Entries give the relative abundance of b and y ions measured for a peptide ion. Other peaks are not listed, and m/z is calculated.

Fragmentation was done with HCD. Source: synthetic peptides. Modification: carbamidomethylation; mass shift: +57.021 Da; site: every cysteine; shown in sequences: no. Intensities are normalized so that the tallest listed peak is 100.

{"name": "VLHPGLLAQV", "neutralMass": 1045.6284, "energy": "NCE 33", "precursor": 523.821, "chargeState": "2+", "peaks": [[118.0863, 28, "y1"], [213.1598, 2, "b2"], [246.1448, 16, "y2"], [309.1921, 2, "b6++"], [317.1819, 3, "y3"], [350.2187, 88, "b3"], [365.7342, 9, "b7++"], [401.2527, 13, "b8++"], [447.2714, 1, "b4"], [465.2820, 1, "b9++"], [504.2929, 10, "b5"], [617.3770, 77, "b6"], [697.4243, 3, "y7"], [730.4610, 100, "b7"], [801.4981, 68, "b8"], [929.5567, 21, "b9"]]}

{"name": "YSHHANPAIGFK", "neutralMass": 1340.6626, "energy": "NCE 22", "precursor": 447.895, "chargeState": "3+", "peaks": [[147.1128, 11, "y1"], [251.1026, 11, "b2"], [298.6324, 6, "b5++"], [316.6920, 83, "y6++"], [351.2027, 28, "y3"], [355.6539, 100, "b6++"], [404.1803, 33, "b7++"], [439.6988, 56, "b8++"], [464.2867, 61, "y4"], [477.7614, 17, "y9++"], [496.2408, 6, "b9++"], [524.7516, 17, "b10++"], [525.2205, 11, "b4"], [535.3239, 17, "y5"], [546.2909, 56, "y10++"], [589.8069, 67, "y11++"], [596.2576, 6, "b5"], [632.3766, 72, "y6"], [710.3005, 33, "b6"]]}

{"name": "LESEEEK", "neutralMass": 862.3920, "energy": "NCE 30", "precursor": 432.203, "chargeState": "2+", "peaks": [[147.1128, 11, "y1"], [243.1339, 27, "b2"], [276.1554, 21, "y2"], [330.1660, 1, "b3"], [405.1980, 12, "y3"], [534.2406, 6, "y4"], [621.2726, 100, "y5"], [750.3152, 52, "y6"]]}

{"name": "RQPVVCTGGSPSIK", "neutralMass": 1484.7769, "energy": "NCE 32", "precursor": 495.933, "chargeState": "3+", "peaks": [[147.1128, 7, "y1"], [191.6135, 4, "b3++"], [241.1477, 20, "b4++"], [260.1969, 5, "y2"], [266.1605, 4, "y5++"], [285.1670, 48, "b2"], [290.6819, 6, "b5++"], [323.1819, 1, "y7++"], [347.2289, 2, "y3"], [370.6972, 2, "b6++"], [373.7058, 3, "y8++"], [444.2816, 34, "y4"], [453.7211, 3, "y9++"], [481.2881, 100, "b4"], [531.3137, 6, "y5"], [580.3566, 90, "b5"], [588.3351, 21, "y6"], [601.3159, 1, "y12++"], [645.3566, 65, "y7"], [740.3872, 13, "b6"], [746.4043, 49, "y8"], [906.4349, 19, "y9"], [1005.5034, 4, "y10"]]}

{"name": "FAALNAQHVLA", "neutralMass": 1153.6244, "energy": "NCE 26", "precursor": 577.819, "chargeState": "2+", "peaks": [[203.1390, 21, "y2"], [219.1128, 100, "b2"], [290.1499, 83, "b3"], [302.2074, 2, "y3"], [376.7061, 2, "y7++"], [403.2340, 12, "b4"], [427.2194, 25, "b8++"], [433.2481, 2, "y8++"], [439.2664, 18, "y4"], [468.7667, 8, "y9++"], [476.7536, 47, "b9++"], [504.2853, 2, "y10++"], [517.2769, 4, "b5"], [533.2957, 13, "b10++"], [567.3250, 11, "y5"], [588.3140, 3, "b6"], [638.3621, 23, "y6"], [716.3726, 3, "b7"], [752.4050, 73, "y7"], [853.4315, 16, "b8"], [865.4890, 41, "y8"], [936.5261, 79, "y9"], [952.4999, 32, "b9"], [1007.5632, 19, "y10"]]}

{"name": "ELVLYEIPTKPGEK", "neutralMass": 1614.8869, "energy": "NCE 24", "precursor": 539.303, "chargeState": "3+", "peaks": [[147.1128, 2, "y1"], [243.1339, 23, "b2"], [342.2024, 11, "b3"], [378.7162, 17, "y7++"], [430.2296, 5, "y4"], [435.2582, 13, "y8++"], [455.2864, 1, "b4"], [499.7795, 21, "y9++"], [581.3112, 100, "y10++"], [618.3497, 3, "b5"], [637.8531, 97, "y11++"], [659.3723, 2, "y6"], [687.3874, 41, "y12++"], [743.9294, 1, "y13++"], [747.3923, 2, "b6"], [756.4250, 46, "y7"], [869.5091, 5, "y8"], [998.5517, 3, "y9"], [1161.6150, 1, "y10"]]}

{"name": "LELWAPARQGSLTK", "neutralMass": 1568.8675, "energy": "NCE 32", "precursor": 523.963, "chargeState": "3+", "peaks": [[147.1128, 17, "y1"], [243.1339, 100, "b2"], [248.1605, 21, "y2"], [356.2180, 8, "b3"], [361.2445, 3, "y3"], [448.2766, 2, "y4"], [479.2774, 81, "y9++"], [505.2980, 2, "y5"], [514.7960, 80, "y10++"], [542.2973, 2, "b4"], [607.8356, 67, "y11++"], [613.3344, 1, "b5"], [633.3566, 3, "y6"], [664.3777, 69, "y12++"], [710.3872, 3, "b6"], [728.8990, 21, "y13++"], [781.4243, 3, "b7"], [789.4577, 1, "y7"], [860.4948, 2, "y8"], [957.5476, 35, "y9"], [1028.5847, 19, "y10"], [1214.6641, 2, "y11"]]}

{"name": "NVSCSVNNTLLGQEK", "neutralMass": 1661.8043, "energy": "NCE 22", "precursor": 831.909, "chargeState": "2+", "peaks": [[147.1128, 6, "y1"], [214.1186, 48, "b2"], [276.1554, 14, "y2"], [301.1506, 11, "b3"], [404.2140, 6, "y3"], [461.1813, 4, "b4"], [461.2354, 60, "y4"], [548.2133, 7, "b5"], [574.3195, 32, "y5"], [601.8224, 2, "y11++"], [647.2817, 11, "b6"], [681.8377, 13, "y12++"], [687.4036, 15, "y6"], [725.3538, 100, "y13++"], [761.3246, 6, "b7"], [774.8879, 9, "y14++"], [788.4512, 15, "y7"], [875.3676, 5, "b8"], [902.4942, 18, "y8"], [976.4153, 5, "b9"], [1016.5371, 53, "y9"], [1089.4994, 7, "b10"], [1115.6055, 18, "y10"], [1202.6376, 43, "y11"], [1259.6049, 2, "b12"], [1362.6682, 25, "y12"], [1387.6635, 4, "b13"], [1449.7002, 57, "y13"], [1516.7061, 3, "b14"]]}

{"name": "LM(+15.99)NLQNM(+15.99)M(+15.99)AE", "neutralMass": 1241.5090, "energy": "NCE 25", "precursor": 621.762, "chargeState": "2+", "peaks": [[148.0604, 42, "y1"], [219.0975, 65, "y2"], [261.1267, 55, "b2"], [366.1329, 48, "y3"], [375.1697, 57, "b3"], [488.2537, 77, "b4"], [513.1683, 20, "y4"], [616.3123, 75, "b5"], [627.2113, 100, "y5"], [730.3552, 40, "b6"], [755.2698, 32, "y6"], [868.3539, 8, "y7"], [877.3906, 50, "b7"], [982.3969, 7, "y8"], [1024.4260, 27, "b8"], [1095.4631, 12, "b9"]]}

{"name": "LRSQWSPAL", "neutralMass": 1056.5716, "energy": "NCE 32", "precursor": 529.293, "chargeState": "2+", "peaks": [[132.1019, 17, "y1"], [203.1390, 8, "y2"], [270.1924, 3, "b2"], [300.1918, 60, "y3"], [336.1848, 2, "b5++"], [379.7008, 10, "b6++"], [387.2238, 8, "y4"], [428.2272, 6, "b7++"], [463.7458, 2, "b8++"], [485.2831, 13, "b4"], [671.3624, 22, "b5"], [758.3944, 100, "b6"], [926.4843, 32, "b8"], [944.4948, 1, "y8"]]}

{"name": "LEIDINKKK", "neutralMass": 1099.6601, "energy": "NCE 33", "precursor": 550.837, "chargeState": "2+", "peaks": [[147.1128, 17, "y1"], [243.1339, 99, "b2"], [275.2078, 12, "y2"], [315.7185, 4, "y5++"], [373.2320, 6, "y6++"], [403.3027, 10, "y3"], [429.7740, 37, "y7++"], [471.2449, 14, "b4"], [494.2953, 18, "y8++"], [517.3456, 20, "y4"], [584.3290, 7, "b5"], [630.4297, 34, "y5"], [745.4567, 75, "y6"], [858.5407, 100, "y7"], [954.5618, 5, "b8"], [987.5833, 33, "y8"]]}

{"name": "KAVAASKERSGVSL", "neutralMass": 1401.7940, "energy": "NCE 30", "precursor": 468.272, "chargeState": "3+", "peaks": [[132.1019, 77, "y1"], [200.1394, 7, "b2"], [219.1339, 100, "y2"], [299.2078, 9, "b3"], [370.2449, 10, "b4"], [393.2294, 3, "b8++"], [438.2509, 9, "y8++"], [441.2820, 15, "b5"], [471.2800, 5, "b9++"], [481.7669, 7, "y9++"], [514.7960, 12, "b10++"], [517.2855, 11, "y10++"], [528.3140, 10, "b6"], [543.3067, 26, "b11++"], [552.8040, 29, "y11++"], [592.8409, 83, "b12++"], [602.3383, 53, "y12++"], [618.3569, 11, "y6"], [636.3569, 81, "b13++"], [637.8568, 95, "y13++"], [747.3995, 29, "y7"], [875.4945, 9, "y8"], [962.5266, 10, "y9"], [1033.5636, 4, "y10"], [1104.6007, 5, "y11"]]}

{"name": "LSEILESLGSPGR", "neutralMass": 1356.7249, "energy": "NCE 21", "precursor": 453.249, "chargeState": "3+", "peaks": [[201.1234, 82, "b2"], [330.1660, 62, "b3"], [443.2500, 55, "b4"], [473.2467, 100, "y5"], [556.3341, 29, "b5"], [586.3307, 35, "y6"], [673.3628, 29, "y7"], [685.3767, 22, "b6"], [772.4087, 31, "b7"], [802.4053, 15, "y8"]]}

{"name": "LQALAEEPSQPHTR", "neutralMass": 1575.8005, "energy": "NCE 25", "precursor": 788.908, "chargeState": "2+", "peaks": [[175.1190, 6, "y1"], [242.1499, 31, "b2"], [276.1666, 6, "y2"], [313.1870, 57, "b3"], [426.2711, 20, "b4"], [497.3082, 14, "b5"], [510.2783, 46, "y4"], [576.2756, 9, "y10++"], [626.3508, 14, "b6"], [632.8177, 6, "y11++"], [668.3362, 29, "y12++"], [725.3689, 11, "y6"], [732.3655, 9, "y13++"], [755.3934, 23, "b7"], [822.4217, 100, "y7"], [951.4643, 40, "y8"], [1067.5367, 6, "b10"], [1080.5068, 54, "y9"], [1151.5439, 63, "y10"], [1264.6281, 20, "y11"], [1335.6652, 34, "y12"]]}